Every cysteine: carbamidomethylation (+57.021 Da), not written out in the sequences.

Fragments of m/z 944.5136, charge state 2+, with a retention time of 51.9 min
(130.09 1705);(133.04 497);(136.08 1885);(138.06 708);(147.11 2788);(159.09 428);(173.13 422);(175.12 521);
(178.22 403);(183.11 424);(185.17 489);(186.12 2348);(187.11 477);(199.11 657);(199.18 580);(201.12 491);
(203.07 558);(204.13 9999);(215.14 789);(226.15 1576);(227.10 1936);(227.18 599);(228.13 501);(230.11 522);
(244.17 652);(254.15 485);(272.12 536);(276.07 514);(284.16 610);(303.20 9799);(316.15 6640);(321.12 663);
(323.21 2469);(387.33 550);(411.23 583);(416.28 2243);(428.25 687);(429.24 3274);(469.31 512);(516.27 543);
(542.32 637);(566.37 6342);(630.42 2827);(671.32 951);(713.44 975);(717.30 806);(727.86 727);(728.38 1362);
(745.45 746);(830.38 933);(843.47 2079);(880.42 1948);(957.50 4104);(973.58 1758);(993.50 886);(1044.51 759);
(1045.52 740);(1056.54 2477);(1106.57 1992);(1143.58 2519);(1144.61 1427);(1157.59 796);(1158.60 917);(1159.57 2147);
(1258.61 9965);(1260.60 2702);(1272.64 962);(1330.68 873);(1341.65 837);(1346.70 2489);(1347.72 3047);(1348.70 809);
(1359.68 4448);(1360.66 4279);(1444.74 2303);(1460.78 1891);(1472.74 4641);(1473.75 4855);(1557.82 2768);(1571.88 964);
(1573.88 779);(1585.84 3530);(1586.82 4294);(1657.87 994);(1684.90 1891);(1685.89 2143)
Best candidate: SDLLLSGRDWN(deam)TLIVGK
Probability: 99%
Next best: n/a
PTMs: deamidation on N11
Formula: C84H138N22O27
Precursor mass error: +1.3 ppm
Matched intensity: 57%
Cleavages seen: 11 of 16
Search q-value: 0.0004
Taxon: Homo sapiens
Residues whose order the peaks leave open: S1-D2, S6-D9, T12-L13
Marked peaks:
147.11: y1
204.13: y2
303.20: y3
416.28: y4
630.42: y6
745.45: y7
1346.70: y12
203.07: b2
316.15: b3
429.24: b4
542.32: b5
957.50: b9
1143.58: b10
1258.61: b11
1472.74: b13
1585.84: b14
1684.90: b15
130.09: y1-NH3
186.12: y2-H2O
187.11: y2-NH3
411.23: b4-H2O
1341.65: b12-H2O
671.32: b12-H2O^2+
727.86: b13-H2O^2+
1444.74: a13
1557.82: a14
173.13: LS-CO internal
183.11: LS-H2O internal
199.18: LL-CO internal
201.12: LS internal
215.14: TL internal
227.18: LL internal
159.09: imm W
1347.72: y12 M+1
1473.75: b13 M+1

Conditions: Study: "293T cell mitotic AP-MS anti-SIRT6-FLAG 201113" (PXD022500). Sampled organism(s): Homo sapiens. Experimental condition: strain: HEK293T; material: cells; treatment: paclitaxel (mitotic arrest); time: mitosis; medium: DMEM with 10% fetal bovine serum; extract: anti-FLAG immunoprecipitation, in-gel digest. Peptides were generated by digestion with trypsin. Data were collected with HCD fragmentation on Q Exactive HF.